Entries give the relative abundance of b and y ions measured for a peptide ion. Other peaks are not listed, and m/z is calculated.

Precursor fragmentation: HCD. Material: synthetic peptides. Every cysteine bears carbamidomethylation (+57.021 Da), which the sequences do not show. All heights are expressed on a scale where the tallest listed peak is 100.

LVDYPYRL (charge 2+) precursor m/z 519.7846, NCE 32
132.10 3 y1+
213.16 19 b2+
274.66 3 y4++
288.20 1 y2+
328.19 20 b3+
451.27 3 y3+
548.32 43 y4+
711.38 66 y5+
826.41 100 y6+
925.48 14 y7+

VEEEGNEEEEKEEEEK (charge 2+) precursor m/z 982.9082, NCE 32
147.11 25 y1+
229.12 100 b2+
276.16 23 y2+
358.16 19 b3+
405.20 12 y3+
487.20 12 b4+
534.24 32 y4+
663.28 31 y5+
739.81 26 y12++
791.38 42 y6+
804.33 38 y13++
868.85 50 y14++
920.42 17 y7+
933.37 28 y15++
1049.46 42 y8+
1178.51 45 y9+
1307.55 24 y10+
1421.59 20 y11+
1478.61 53 y12+
1607.66 18 y13+
1736.70 18 y14+

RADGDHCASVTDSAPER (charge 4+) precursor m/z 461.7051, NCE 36
175.12 37 y1+
201.11 25 y3++
304.16 16 y2+
324.13 3 b9+++
326.64 15 b6++
343.17 9 b3+
390.84 1 b11+++
401.21 100 y3+
406.66 47 b7++
442.18 41 b8++
472.25 13 y4+
485.69 48 b9++
515.22 28 b5+
535.23 5 b10++
559.28 27 y5+
585.75 2 b11++
643.26 6 b12++
652.28 25 b6+
674.31 13 y6+
775.36 2 y7+
812.31 3 b7+
883.35 3 b8+
970.38 2 b9+

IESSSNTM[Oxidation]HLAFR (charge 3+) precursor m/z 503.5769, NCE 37
175.12 43 y1+
243.13 44 b2+
322.19 52 y2+
393.22 91 y3+
395.71 3 y6++
446.23 12 y7++
503.25 11 y8++
506.31 72 y4+
546.77 15 y9++
590.28 9 y10++
633.80 8 y11++
643.37 100 y5+
790.40 20 y6+
891.45 13 y7+
1005.49 9 y8+
1092.53 8 y9+

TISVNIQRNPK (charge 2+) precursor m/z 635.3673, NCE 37
147.11 6 y1+
215.14 48 b2+
244.17 24 y2+
302.17 24 b3+
358.21 7 y3+
378.23 2 y6++
435.25 10 y7++
484.79 7 y8++
514.31 13 y4+
515.28 3 b5+
528.30 31 y9++
584.84 7 y10++
628.37 1 b6+
642.37 27 y5+
755.45 23 y6+
869.50 61 y7+
912.53 4 b8+
968.56 21 y8+
1026.57 13 b9+
1055.60 100 y9+
1168.68 1 y10+

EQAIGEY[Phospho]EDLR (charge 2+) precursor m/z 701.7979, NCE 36
175.12 24 y1+
258.11 24 b2+
288.20 72 y2+
329.15 19 b3+
403.23 5 y3+
481.19 3 y7++
532.27 4 y4+
775.30 17 y5+
904.34 6 y6+
961.37 100 y7+
1074.45 19 y8+
1145.49 24 y9+

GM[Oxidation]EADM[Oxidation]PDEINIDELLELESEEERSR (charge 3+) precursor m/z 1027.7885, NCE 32
175.12 10 y1+
205.06 15 b2+
262.15 3 y2+
334.11 15 b3+
338.67 3 y5++
405.14 3 b4+
446.71 4 y7++
520.17 6 b5+
567.77 3 y9++
632.29 4 y10++
667.21 4 b6+
688.84 3 y11++
745.38 3 y12++
809.90 17 y13++
867.41 7 y14++
923.96 7 y15++
980.98 17 y16++
1037.52 18 y17++
1102.04 25 y18++
1134.54 4 y9+
1159.55 8 y19++
1208.08 100 y20++
1281.60 14 y21++
1339.11 8 y22++
1374.63 4 y23++
1439.15 6 y24++

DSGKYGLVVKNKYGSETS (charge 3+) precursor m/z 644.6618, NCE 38
106.05 56 y1+
203.07 31 b2+
207.10 100 y2+
361.18 5 b7++
388.18 21 b4+
507.25 6 y9++
551.25 35 b5+
556.78 5 y10++
581.32 5 b11++
606.32 21 y11++
608.27 42 b6+
643.26 8 y6+
691.37 7 y13++
721.35 87 b7+
771.35 17 y7+
772.90 6 y14++
820.42 46 b8+
863.44 5 b16++
885.39 27 y8+
919.49 13 b9+
1013.49 33 y9+
1047.58 6 b10+
1112.56 14 y10+

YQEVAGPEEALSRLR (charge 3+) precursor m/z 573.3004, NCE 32
175.12 3 y1+
292.13 16 b2+
358.23 2 y6++
421.17 8 b3+
422.75 3 y7++
535.80 6 y9++
564.31 27 y10++
599.83 45 y11++
649.36 39 y12++
713.89 100 y13++
715.46 2 y6+
777.92 10 y14++

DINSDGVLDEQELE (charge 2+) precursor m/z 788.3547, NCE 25
148.06 100 y1+
229.12 33 b2+
261.14 77 y2+
343.16 18 b3+
390.19 12 y3+
430.19 19 b4+
518.25 11 y4+
545.22 11 b5+
602.24 19 b6+
701.31 61 b7+
814.39 36 b8+
875.40 25 y7+
929.42 11 b9+
1058.46 12 b10+
1186.52 13 b11+
1315.56 35 b12+

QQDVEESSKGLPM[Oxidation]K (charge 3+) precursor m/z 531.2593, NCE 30
147.11 16 y1+
257.12 7 b2+
294.15 7 y2+
345.20 1 y6++
388.72 5 y7++
391.20 47 y3+
432.24 24 y8++
496.76 33 y9++
561.28 100 y10++
600.26 1 b5+
610.81 24 y11++
668.33 71 y12++
689.40 5 y6+
723.33 6 b13++
732.36 5 y13++
776.43 7 y7+
863.47 14 y8+
992.51 6 y9+
1121.55 4 y10+